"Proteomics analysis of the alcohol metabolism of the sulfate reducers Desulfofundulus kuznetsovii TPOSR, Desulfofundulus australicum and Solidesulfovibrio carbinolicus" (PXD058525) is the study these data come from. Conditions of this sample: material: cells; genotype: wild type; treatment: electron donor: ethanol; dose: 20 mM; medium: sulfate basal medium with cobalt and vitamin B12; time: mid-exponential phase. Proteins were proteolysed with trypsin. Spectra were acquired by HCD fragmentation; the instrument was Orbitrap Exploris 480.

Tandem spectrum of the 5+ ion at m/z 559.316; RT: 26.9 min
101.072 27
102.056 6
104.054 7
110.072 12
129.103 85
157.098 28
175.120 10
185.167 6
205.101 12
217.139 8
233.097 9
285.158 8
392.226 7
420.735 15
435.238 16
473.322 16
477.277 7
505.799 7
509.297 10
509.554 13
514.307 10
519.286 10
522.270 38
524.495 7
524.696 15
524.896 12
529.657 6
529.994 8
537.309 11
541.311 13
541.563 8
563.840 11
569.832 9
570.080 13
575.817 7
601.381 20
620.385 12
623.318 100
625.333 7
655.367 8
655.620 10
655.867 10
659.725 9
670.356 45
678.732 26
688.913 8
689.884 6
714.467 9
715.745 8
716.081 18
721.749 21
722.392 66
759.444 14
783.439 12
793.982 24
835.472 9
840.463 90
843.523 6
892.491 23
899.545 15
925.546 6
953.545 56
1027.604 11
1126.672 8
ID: GVQTMIEGPGHVPLHLVQGQIQGIKR
Reliability: 99%
Modified residues: none
Calculated mass: 2791.5279 Da
Precursor neutral mass: 2791.544 Da
Assignments: imm(Q) = 101.072 | imm(E) = 102.056 | imm(M) = 104.054 | imm(H) = 110.072 | a2 = 129.103 | b2 = 157.098 | y1 = 175.120 | b3 = 285.158 | y4 = 473.322 | y9-NH3++ = 505.799 | y9++ = 514.307 | y14+++ = 529.657 | y14+++ M+1 = 529.994 | y10++ = 563.840 | y5 = 601.381 | y11++ = 620.385 | y18+++ = 659.725 | y19+++ = 678.732 | y12++ = 688.913 | y6 = 714.467 | y20+++ = 721.749 | y21+++ = 759.444 | y14++ = 793.982 | y15++ = 843.523 | y8 = 899.545 | y9 = 1027.604 | y10 = 1126.672
Probable co-eluting peptide: RLAAEELGLVTSPYR/3 at m/z 558.98, with y3 = 435.238 | y4 = 522.270 | b5 = 541.311 | y5 = 623.318 | b6 = 670.356 | b7 = 783.439 | y7 = 835.472 | b8 = 840.463 | y8 = 892.491 | b9 = 953.545